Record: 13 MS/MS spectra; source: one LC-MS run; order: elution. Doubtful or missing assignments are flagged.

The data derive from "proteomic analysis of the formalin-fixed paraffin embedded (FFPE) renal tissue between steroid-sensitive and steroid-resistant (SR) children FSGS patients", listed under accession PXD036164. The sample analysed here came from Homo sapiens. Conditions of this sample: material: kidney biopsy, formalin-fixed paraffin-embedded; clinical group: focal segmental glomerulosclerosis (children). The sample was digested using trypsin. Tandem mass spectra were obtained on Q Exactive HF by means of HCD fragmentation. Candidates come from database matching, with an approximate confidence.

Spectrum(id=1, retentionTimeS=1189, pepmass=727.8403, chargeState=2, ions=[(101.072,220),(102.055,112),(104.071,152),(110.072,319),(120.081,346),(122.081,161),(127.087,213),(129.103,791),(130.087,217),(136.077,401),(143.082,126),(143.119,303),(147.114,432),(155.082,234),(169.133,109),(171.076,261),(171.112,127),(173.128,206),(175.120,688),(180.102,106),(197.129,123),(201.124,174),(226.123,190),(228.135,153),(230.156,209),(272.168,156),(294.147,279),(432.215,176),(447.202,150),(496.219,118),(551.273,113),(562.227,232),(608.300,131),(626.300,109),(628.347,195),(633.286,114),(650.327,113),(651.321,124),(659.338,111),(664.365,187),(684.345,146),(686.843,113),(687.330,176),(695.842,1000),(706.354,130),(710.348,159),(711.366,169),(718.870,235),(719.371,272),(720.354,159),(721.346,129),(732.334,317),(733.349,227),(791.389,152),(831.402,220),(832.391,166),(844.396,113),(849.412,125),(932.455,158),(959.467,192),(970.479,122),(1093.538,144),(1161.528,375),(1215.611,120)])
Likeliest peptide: (+27.99)-RFDDAVVQSDM(+15.99)K
Posterior probability: 80%
Runners-up: none
Labelled peaks:
101.07  immonium Q
120.08  immonium F
129.10  y(1)-H2O
130.09  y(1)-NH3
147.11  y(1)
294.15  y(2)
447.20  b(3)
562.23  b(4)
659.34  y(6)-CH4SO
695.84  p-CH4SO(2+)
732.33  b(6)
831.40  b(7)
959.47  b(8)
1161.53  b(10)

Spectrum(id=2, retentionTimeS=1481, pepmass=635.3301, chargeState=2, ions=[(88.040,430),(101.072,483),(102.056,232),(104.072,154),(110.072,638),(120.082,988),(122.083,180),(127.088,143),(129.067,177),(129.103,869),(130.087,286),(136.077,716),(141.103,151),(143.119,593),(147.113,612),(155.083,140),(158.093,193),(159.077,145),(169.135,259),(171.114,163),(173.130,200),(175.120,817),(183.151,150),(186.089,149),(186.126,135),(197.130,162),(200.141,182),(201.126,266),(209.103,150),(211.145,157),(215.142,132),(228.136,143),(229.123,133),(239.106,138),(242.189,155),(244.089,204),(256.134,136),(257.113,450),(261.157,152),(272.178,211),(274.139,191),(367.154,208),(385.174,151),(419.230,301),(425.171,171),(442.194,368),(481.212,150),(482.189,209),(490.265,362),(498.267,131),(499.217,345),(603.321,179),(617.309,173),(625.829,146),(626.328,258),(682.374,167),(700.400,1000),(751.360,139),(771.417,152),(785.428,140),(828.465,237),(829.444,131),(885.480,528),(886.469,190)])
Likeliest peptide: (+27.99)-LDQGGAPLAGTNK
Posterior probability: 90%
Runners-up: none
Modifications: formylation on the N-terminus
Formula: C53H88N16O20
Protein match: Fructose-bisphosphate aldolase B (ALDOB, P05062)
Labelled peaks:
88.04  immonium D
101.07  immonium Q
129.10  y(1)-H2O
130.09  y(1)-NH3
147.11  y(1)
186.09  int. GGA
239.11  b(2)-H2O
257.11  b(2)
261.16  y(2)
385.17  b(3)
419.23  y(4)
425.17  b(4)-NH3
442.19  b(4)
481.21  b(5)-H2O
482.19  b(5)-NH3
490.27  y(5)
498.27  y(11)-H2O(2+)
499.22  b(5)
626.33  p-H2O(2+)
700.40  y(7)
828.47  y(9)
885.48  y(10)

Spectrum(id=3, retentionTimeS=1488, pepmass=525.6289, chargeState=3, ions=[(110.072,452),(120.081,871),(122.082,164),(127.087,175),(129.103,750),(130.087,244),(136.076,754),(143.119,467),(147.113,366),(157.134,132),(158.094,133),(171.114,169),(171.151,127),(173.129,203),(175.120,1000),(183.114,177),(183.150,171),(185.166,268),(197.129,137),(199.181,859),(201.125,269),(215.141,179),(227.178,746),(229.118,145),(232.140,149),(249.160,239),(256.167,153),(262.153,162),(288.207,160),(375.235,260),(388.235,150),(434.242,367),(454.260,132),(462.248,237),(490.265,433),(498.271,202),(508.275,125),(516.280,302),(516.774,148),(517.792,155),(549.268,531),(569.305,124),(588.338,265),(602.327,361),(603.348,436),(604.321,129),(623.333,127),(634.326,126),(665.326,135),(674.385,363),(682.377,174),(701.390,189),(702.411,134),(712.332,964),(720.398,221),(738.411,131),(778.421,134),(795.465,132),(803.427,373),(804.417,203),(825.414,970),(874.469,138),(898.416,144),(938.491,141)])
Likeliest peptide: VNK(+14.02)VM(+15.99)VAEALDISR
Posterior probability: 85%
Runners-up: none
Modifications: methylation on K3 and oxidation on M5
Formula: C67H119N19O22S
Protein match: Succinate--CoA ligase [GDP-forming] subunit beta, mitochondrial (SUCLG2, Q96I99)
Labelled peaks:
158.09  y(1)-NH3
175.12  y(1)
262.15  y(2)
375.24  y(3)
490.27  y(4)
602.33  b(5)
603.35  y(5)
674.39  y(6)
701.39  b(6)
738.41  y(13)(2+)
803.43  y(7)
874.47  y(8)

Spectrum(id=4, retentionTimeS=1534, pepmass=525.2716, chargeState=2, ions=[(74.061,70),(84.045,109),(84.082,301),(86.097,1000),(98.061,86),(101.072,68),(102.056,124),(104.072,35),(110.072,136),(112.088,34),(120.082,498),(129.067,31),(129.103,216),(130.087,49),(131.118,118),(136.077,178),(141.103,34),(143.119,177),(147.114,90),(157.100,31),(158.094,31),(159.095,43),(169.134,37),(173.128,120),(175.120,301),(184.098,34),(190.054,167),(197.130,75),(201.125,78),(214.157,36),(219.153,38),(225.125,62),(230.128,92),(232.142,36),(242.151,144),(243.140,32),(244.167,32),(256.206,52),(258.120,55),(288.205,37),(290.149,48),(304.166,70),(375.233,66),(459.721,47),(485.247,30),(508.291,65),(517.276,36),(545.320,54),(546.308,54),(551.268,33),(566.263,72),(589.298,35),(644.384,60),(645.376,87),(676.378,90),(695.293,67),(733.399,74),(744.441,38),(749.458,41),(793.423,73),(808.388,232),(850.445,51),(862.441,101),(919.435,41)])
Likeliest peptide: IQLQ(+0.98)FEDR
Posterior probability: 99%
Runners-up: none
Modifications: deamidation on Q4
Formula: C46H72N12O16
Protein match: Cubilin (CUBN, O60494)
Labelled peaks:
84.05  immonium E-H2O
86.10  immonium L/I
101.07  immonium Q
102.06  immonium E
112.09  immonium R-NH3
120.08  immonium F
158.09  y(1)-NH3
175.12  y(1)
214.16  a(2)
225.13  b(2)-NH3
242.15  b(2)
290.15  y(2)
459.72  y(7)-H2O(2+)
566.26  y(4)
695.29  y(5)
808.39  y(6)
919.44  y(7)-NH3

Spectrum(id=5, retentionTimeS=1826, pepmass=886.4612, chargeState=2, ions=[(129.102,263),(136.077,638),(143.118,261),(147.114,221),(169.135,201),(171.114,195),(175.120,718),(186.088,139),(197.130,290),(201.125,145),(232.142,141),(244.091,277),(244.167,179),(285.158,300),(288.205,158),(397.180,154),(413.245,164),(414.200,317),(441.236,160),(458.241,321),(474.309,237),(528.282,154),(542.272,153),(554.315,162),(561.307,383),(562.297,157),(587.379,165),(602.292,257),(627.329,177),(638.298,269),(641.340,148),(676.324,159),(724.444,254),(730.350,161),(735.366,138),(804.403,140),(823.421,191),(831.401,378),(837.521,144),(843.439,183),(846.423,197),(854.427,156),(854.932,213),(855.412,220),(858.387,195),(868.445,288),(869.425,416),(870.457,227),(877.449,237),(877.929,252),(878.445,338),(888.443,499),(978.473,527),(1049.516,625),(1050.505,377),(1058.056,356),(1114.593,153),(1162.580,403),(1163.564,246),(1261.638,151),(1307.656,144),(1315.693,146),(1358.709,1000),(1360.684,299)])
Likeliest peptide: VANEPVLAFTQGSPE(+57.02)R
Posterior probability: 70%
Runners-up: none
Labelled peaks:
143.12  a(2)
171.11  b(2)
175.12  y(1)
285.16  b(3)
397.18  b(4)-NH3
414.20  b(4)
458.24  y(3)
602.29  y(5)
730.35  y(6)
735.37  y(13)-H2O(2+)
831.40  y(7)
877.45  p-H2O(2+)
877.93  p-NH3(2+)
978.47  y(8)
1049.52  y(9)
1162.58  y(10)
1261.64  y(11)
1358.71  y(12)

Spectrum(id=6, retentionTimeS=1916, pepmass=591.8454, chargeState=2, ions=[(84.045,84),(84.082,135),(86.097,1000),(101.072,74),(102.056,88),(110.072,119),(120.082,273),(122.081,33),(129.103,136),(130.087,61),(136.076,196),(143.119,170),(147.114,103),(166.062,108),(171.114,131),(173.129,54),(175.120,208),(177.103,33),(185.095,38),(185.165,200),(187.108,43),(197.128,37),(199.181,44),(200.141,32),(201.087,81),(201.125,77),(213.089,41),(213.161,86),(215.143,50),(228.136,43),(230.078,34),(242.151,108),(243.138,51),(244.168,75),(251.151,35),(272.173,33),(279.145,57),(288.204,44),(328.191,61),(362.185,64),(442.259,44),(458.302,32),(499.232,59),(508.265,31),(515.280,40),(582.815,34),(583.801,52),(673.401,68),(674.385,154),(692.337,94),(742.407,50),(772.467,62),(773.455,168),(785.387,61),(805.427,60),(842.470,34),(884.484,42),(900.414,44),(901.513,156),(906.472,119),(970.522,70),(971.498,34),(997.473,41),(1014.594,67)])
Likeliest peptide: VLDINLAAEPK
Posterior probability: 75%
Runners-up: none
Labelled peaks:
84.05  immonium E-H2O
84.08  immonium K-NH3
86.10  immonium L/I
102.06  immonium E
129.10  y(1)-H2O
130.09  y(1)-NH3
147.11  y(1)
185.17  a(2)
213.16  b(2)
244.17  y(2)
328.19  b(3)
515.28  y(5)
742.41  y(7)
970.52  y(9)

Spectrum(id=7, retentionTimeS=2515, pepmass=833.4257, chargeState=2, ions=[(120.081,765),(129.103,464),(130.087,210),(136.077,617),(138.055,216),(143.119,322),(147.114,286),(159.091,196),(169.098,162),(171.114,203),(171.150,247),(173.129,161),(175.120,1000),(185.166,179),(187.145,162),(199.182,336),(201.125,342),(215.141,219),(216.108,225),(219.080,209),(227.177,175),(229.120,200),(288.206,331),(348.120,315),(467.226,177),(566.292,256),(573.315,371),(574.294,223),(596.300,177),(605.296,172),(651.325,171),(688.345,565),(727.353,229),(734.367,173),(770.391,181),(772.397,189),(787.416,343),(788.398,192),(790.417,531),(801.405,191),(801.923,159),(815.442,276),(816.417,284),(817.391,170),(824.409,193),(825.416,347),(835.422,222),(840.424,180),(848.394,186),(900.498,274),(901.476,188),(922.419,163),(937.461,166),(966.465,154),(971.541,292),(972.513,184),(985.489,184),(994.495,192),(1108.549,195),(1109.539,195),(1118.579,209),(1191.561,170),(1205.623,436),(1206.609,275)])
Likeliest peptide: AM(+15.99)ELSFALVN(+0.98)GNNIR
Posterior probability: 90%
Runners-up: none
Modifications: oxidation on M2 and deamidation on N10
Formula: C71H116N20O24S
Protein match: AP-1 complex subunit gamma-1 (AP1G1, O43747)
Labelled peaks:
120.08  immonium F
175.12  y(1)
219.08  b(2)
288.21  y(2)
348.12  b(3)
573.32  y(5)
688.35  y(6)
770.39  y(7)-NH3
787.42  y(7)
815.44  b(8)-CH4SO
824.41  p-H2O(2+)
900.50  y(8)
971.54  y(9)
1205.62  y(11)

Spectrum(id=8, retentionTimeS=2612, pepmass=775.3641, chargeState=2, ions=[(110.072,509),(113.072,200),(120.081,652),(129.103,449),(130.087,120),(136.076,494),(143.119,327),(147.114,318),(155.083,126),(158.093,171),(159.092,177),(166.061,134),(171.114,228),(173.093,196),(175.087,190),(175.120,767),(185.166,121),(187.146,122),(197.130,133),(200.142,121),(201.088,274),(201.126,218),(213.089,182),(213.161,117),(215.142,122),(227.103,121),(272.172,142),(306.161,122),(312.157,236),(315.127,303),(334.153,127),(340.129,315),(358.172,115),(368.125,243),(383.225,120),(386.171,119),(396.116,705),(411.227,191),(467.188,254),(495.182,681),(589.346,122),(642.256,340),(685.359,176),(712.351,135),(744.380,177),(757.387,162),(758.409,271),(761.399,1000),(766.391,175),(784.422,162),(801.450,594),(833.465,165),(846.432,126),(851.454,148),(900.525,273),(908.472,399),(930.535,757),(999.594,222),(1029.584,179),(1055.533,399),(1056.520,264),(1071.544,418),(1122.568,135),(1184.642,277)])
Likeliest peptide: (+27.99)-HDDVFFPPSASFR
Posterior probability: 90%
Runners-up: none
Modifications: formylation on the N-terminus
Formula: C72H96N18O21
Protein match: Protein amnionless (AMN, Q9BXJ7)
Labelled peaks:
110.07  immonium H
120.08  immonium F
158.09  y(1)-NH3
166.06  b(1)
175.12  y(1)
368.13  a(3)
396.12  b(3)
467.19  a(4)
495.18  b(4)
642.26  b(5)
744.38  y(7)-NH3
761.40  y(7)
908.47  y(8)
1055.53  y(9)

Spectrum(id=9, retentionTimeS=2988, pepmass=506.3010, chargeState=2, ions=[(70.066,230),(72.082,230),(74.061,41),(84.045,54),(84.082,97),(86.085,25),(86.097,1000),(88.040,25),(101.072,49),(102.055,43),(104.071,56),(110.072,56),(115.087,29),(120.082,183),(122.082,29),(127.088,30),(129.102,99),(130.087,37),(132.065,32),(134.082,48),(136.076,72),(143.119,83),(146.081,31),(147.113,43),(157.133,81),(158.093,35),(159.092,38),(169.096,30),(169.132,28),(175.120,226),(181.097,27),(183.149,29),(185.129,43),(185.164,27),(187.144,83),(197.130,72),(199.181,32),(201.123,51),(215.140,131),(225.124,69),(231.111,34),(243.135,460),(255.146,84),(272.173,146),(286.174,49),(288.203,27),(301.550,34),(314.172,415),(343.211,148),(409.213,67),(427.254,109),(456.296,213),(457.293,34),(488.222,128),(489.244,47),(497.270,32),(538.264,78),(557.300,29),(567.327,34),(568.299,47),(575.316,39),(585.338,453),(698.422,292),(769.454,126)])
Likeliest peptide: (+27.99)-TLAIELAPR
Posterior probability: 85%
Runners-up: none
Modifications: formylation on the N-terminus
Formula: C45H78N12O14
Labelled peaks:
70.07  immonium P
74.06  immonium T
84.05  immonium E-H2O
86.10  immonium L/I
102.06  a(1)
157.13  int. LA-CO
158.09  y(1)-NH3
169.10  int. AP
175.12  y(1)
185.13  int. LA
215.14  a(2)
225.12  b(2)-H2O
243.14  b(2)
255.15  y(2)-NH3
272.17  y(2)
286.17  a(3)
314.17  b(3)
343.21  y(3)
427.25  b(4)
456.30  y(4)
567.33  y(5)-H2O
585.34  y(5)
698.42  y(6)
769.45  y(7)

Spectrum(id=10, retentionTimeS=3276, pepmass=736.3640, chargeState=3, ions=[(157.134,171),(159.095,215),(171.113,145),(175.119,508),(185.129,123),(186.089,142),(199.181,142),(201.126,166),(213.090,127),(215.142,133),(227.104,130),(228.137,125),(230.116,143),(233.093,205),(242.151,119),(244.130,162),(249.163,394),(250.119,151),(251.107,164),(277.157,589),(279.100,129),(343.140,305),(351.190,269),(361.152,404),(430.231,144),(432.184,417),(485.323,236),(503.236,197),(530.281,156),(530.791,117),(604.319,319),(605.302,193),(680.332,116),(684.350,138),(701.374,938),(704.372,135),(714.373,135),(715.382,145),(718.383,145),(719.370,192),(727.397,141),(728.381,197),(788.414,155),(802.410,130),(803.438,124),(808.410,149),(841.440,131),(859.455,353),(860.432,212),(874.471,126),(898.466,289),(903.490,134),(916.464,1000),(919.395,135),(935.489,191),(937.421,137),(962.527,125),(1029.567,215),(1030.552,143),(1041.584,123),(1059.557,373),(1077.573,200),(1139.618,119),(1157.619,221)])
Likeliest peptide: (+27.99)-FGQAATM(+15.99)EGIGAIGGTPPAFNR
Posterior probability: 90%
Runners-up: none
Modifications: formylation on the N-terminus and oxidation on M7
Formula: C96H147N27O31S
Protein match: Non-POU domain-containing octamer-binding protein (NONO, Q15233)
Labelled peaks:
157.13  int. AI-CO
171.11  int. GI
175.12  y(1)
185.13  int. AI
186.09  int. GQ
228.14  int. GIG
233.09  b(2)
242.15  int. IGA
244.13  int. AAT
343.14  b(3)-H2O
351.19  y(6)(2+)
361.15  b(3)
430.23  y(8)(2+)
432.18  b(4)
604.32  y(5)
684.35  y(6)-NH3
701.37  y(6)
802.41  y(7)
841.44  y(8)-H2O
859.46  y(8)
898.47  y(9)-H2O
916.46  y(9)
1029.57  y(10)
1139.62  y(12)-H2O
1157.62  y(12)

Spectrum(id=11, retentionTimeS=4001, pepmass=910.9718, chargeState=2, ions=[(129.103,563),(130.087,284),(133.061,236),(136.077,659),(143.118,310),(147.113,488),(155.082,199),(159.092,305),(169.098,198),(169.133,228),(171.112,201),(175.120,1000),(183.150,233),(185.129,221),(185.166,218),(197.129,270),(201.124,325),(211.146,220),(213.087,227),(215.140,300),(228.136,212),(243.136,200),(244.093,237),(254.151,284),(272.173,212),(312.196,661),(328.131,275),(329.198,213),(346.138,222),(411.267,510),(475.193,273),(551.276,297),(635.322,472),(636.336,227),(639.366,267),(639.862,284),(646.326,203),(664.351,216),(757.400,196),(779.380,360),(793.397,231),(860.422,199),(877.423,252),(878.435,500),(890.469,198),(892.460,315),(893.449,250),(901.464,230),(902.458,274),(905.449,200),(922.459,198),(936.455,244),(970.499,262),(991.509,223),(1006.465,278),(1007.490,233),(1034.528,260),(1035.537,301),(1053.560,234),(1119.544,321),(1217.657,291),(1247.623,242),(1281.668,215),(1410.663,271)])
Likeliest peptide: (+27.99)-GLIVYQLENQPSEFR
Posterior probability: 80%
Runners-up: none
Labelled peaks:
136.08  immonium Y
171.11  a(2)
175.12  y(1)
312.20  b(3)
411.27  b(4)
551.28  y(9)-H2O(2+)
635.32  y(5)
877.42  y(7)
902.46  p-NH3(2+)
1006.47  y(8)
1119.54  y(9)
1247.62  y(10)
1410.66  y(11)

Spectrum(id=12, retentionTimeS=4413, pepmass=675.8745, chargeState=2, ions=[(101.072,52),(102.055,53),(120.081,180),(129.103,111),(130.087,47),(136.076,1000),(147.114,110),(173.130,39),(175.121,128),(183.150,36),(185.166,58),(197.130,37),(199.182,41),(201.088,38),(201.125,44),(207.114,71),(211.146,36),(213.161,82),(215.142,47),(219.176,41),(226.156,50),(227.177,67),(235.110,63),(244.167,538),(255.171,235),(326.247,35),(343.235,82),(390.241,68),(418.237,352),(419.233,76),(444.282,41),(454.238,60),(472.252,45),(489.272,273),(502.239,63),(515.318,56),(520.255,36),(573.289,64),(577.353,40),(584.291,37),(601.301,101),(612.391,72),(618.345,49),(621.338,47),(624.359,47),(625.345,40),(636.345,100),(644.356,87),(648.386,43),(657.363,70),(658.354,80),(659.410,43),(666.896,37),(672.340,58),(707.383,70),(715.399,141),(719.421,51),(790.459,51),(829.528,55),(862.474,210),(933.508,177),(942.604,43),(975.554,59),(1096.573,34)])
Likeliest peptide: (+27.99)-LLYAFAEATVPK
Posterior probability: 90%
Runners-up: none
Modifications: formylation on the N-terminus
Formula: C65H99N13O18
Protein match: Propionyl-CoA carboxylase beta chain, mitochondrial (PCCB, P05166)
Labelled peaks:
102.06  immonium E
120.08  immonium F
129.10  y(1)-H2O
130.09  y(1)-NH3
136.08  immonium Y
147.11  y(1)
173.13  int. TV-CO
197.13  int. VP
201.09  int. AE
201.13  int. TV
207.11  int. YA-CO
226.16  y(2)-H2O
227.18  a(2)
235.11  int. YA
244.17  y(2)
255.17  b(2)
343.24  y(3)
390.24  a(3)
418.24  b(3)
444.28  y(4)
489.27  b(4)
515.32  y(5)
636.35  b(5)
644.36  y(6)
707.38  b(6)
715.40  y(7)
862.47  y(8)
933.51  y(9)
1096.57  y(10)

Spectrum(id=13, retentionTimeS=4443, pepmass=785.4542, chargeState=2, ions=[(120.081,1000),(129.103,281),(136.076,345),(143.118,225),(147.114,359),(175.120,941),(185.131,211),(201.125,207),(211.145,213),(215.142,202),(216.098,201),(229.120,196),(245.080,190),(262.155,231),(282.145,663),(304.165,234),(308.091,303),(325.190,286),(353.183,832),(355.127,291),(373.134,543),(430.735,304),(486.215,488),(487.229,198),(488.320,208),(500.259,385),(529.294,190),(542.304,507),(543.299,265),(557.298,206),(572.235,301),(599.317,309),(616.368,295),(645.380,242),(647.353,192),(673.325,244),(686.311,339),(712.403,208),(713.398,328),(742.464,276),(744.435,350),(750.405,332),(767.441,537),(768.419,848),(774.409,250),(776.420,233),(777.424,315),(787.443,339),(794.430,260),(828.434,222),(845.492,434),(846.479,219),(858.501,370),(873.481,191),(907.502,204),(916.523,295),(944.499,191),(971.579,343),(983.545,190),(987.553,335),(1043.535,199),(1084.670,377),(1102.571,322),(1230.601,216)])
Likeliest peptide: (+27.99)-ESQLLLNVVSQLAK
Posterior probability: 40%
Runners-up: none
Labelled peaks:
129.10  y(1)-H2O
147.11  y(1)
201.13  y(2)-NH3
245.08  b(2)
355.13  b(3)-H2O
373.13  b(3)
486.22  b(4)
529.29  y(5)-NH3
858.50  y(8)
907.50  b(8)-H2O
971.58  y(9)
1084.67  y(10)